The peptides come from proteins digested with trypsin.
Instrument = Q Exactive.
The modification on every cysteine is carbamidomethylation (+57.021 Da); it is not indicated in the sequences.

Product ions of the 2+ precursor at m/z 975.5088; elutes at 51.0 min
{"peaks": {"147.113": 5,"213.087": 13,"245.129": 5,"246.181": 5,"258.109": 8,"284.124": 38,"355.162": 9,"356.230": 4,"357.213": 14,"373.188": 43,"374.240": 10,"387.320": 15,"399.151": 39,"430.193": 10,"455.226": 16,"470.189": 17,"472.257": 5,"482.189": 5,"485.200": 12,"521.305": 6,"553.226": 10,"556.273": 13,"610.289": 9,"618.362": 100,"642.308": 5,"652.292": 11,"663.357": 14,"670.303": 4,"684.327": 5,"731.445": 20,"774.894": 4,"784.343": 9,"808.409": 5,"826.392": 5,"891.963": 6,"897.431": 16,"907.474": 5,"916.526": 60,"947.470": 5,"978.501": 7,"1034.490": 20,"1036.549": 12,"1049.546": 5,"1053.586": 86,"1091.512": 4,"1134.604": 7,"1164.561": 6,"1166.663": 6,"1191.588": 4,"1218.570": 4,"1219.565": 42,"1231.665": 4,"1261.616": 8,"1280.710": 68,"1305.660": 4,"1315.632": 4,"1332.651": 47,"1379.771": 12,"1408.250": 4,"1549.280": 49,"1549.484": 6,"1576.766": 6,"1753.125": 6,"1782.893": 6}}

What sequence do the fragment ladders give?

Neutral precursor mass: 1949.003 Da, from m/z 975.5088 at charge 2+.

y series, C-terminal end first, starting from the mass of water plus a proton (19.018):
y1 147.113: +128.095 = K
y2 246.181: +99.068 = V
y3 374.240: +128.059 = Q
y4 521.305: +147.065 = F
y5 618.362: +97.057 = P
y6 731.445: +113.083 = L/I
y8 916.526: +185.081 = tentatively A + N, or G + Q, order unknown
y9 1053.586: +137.060 = H
y10 1166.663: +113.077 = L/I
y11 1280.710: +114.047 = N
y12 1379.771: +99.061 = V
Interval from the last y ion to the full peptide (MH+): 570.24 = an unassigned stretch

b ions in order from the N-terminus, measured from a proton (1.007):
b ion 284.124: +283.117 = tentatively P + W, order unknown
b ion 355.162: +71.038 = A
b ion 470.189: +115.027 = D
b ion 670.303: +200.114 = tentatively L/I + S, or T + V, order unknown
b ion 784.343: +114.040 = N
b ion 897.431: +113.088 = L/I
b ion 1034.490: +137.059 = H
b ion 1091.512: +57.022 = G
b ion 1219.565: +128.053 = Q
b ion 1332.651: +113.086 = L/I
b ion 1576.766: +244.115 = tentatively F + P, or L/I + M, order unknown
Subtracting water and the last b ion from MH+: 355.23 = an unassigned stretch

Joining the ladders at b 470.189 and y 1379.771: 101.06 = T

That gives (283.117 Da)ADTVNLHGQLPFQVK; these steps do not settle the rest. Mass does not tell L from I, so L stands for either.

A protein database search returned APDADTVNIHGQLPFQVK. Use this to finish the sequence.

APD accounts for the 283.117 gap (calc. 283.117).
Its calculated mass is 1949.001 Da, and the precursor gives 1949.003.

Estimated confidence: 0.99
Fragment assignments: [(147.113, "y1+"), (213.087, "int PD"), (245.129, "int PF"), (246.181, "y2+"), (284.124, "b3+"), (355.162, "b4+"), (356.230, "y3-H2O+"), (357.213, "y3-NH3+"), (373.188, "int PFQ"), (374.240, "y3+"), (399.151, "int PDAD"), (430.193, "int DTVN"), (470.189, "b5+"), (472.257, "int PFQV"), (521.305, "y4+"), (553.226, "b6-H2O+"), (610.289, "b12++"), (618.362, "y5+"), (642.308, "a7+"), (652.292, "b7-H2O+"), (670.303, "b7+"), (731.445, "y6+"), (784.343, "b8+"), (897.431, "b9+"), (916.526, "y8+"), (1034.490, "b10+"), (1036.549, "y9-NH3+"), (1053.586, "y9+"), (1091.512, "b11+"), (1166.663, "y10+"), (1219.565, "b12+"), (1280.710, "y11+"), (1315.632, "b13-NH3+"), (1332.651, "b13+"), (1379.771, "y12+"), (1576.766, "b15+")]